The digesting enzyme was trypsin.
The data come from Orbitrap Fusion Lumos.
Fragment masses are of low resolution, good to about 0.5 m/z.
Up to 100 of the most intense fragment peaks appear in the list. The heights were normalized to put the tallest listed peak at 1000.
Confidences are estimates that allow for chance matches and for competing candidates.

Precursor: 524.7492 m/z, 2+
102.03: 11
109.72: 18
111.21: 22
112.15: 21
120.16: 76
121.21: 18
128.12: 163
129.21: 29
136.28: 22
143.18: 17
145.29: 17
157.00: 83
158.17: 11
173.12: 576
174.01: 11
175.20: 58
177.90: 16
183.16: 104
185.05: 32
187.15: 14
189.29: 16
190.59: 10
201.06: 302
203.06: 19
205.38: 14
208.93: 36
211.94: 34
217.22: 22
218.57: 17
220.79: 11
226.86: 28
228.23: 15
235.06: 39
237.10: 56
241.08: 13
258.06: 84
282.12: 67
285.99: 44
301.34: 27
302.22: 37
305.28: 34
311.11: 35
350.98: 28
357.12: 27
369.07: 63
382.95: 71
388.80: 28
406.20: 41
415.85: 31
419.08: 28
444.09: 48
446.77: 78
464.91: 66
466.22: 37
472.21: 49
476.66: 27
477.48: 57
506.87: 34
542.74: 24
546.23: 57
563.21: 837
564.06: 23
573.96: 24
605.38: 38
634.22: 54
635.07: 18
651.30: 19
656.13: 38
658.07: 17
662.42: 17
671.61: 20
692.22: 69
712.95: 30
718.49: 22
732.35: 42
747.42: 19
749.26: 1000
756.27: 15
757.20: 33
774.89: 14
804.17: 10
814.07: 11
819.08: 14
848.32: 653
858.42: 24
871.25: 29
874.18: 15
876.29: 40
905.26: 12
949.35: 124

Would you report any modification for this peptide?
Yes, as follows: carbamidomethylation on C7.

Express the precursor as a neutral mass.
In daltons, 1047.484, from (m/z − 1.00728) × 2.

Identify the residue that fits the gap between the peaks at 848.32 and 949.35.
Gap of 101.03 observed, consistent with residue mass 101.05 for threonine (T).

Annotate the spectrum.
y1+ +R 175.20
y3+ +C[Carbamidomethyl]M 466.22
y4+ +P 563.21
y5+ +E 692.22
y6+ +G 749.26
y7+ +V 848.32
y8+ +T 949.35
b2+ +VT 201.06
b4+ +VG 357.12
y1-H2O+ 157.00
y4-NH3+ 546.23
b2-H2O+ 183.16
a2+ 173.12
y4+ iso1 564.06

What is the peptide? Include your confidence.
{"VTVGEPC[Carbamidomethyl]MR": 0.99}

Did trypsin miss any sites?
Zero.